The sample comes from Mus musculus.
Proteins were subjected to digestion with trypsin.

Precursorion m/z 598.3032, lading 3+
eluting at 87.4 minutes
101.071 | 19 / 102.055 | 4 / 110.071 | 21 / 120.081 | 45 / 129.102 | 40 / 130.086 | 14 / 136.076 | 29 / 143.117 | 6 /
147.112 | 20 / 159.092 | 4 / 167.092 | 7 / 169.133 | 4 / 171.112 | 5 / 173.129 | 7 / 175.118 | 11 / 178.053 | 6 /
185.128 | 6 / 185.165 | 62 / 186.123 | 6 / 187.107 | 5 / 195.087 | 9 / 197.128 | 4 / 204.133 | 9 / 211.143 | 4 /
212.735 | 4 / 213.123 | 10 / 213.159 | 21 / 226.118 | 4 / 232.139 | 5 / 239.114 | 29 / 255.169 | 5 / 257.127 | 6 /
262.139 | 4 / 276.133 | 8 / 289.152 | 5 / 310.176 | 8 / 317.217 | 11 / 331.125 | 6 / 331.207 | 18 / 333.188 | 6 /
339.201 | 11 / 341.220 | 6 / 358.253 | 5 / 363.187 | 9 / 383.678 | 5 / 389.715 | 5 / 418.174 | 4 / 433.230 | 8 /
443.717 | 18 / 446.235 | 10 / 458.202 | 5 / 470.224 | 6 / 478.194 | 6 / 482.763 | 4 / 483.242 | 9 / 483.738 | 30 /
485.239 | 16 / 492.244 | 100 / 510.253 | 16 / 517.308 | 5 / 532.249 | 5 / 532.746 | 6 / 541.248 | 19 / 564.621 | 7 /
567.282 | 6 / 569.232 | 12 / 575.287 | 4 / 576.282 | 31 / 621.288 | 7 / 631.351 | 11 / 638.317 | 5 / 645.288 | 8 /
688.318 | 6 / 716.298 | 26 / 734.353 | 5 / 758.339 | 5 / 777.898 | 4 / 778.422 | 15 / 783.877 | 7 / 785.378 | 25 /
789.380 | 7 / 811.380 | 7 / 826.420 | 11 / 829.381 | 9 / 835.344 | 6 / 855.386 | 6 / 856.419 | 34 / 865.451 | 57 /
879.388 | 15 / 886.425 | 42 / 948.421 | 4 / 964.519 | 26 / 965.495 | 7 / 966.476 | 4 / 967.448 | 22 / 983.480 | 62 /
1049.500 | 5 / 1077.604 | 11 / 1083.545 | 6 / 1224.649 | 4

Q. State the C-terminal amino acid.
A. Residue: arginine (R).

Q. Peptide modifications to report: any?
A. Yes. To report: carbamidomethylation on K11.

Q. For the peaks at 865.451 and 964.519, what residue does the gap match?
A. Gap: 99.068 | Match: valine (V) | Residue mass: 99.068

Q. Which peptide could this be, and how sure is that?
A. THSDQFLVSFK(cam)DVGR
ID confidence: 90%

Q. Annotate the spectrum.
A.
175.118 y1
232.139 y2
331.207 y3
446.235 y4
631.351 y5
778.422 y6
389.715 y6++
865.451 y7
433.230 y7++
964.519 y8
482.763 y8++
1077.604 y9
777.898 y13++
564.621 y14+++
239.114 b2
569.232 b5
716.298 b6
829.381 b7
811.380 b7-H2O
331.125 SDQ internal
478.194 SDQF internal
101.071 imm Q
110.071 imm H
120.081 imm F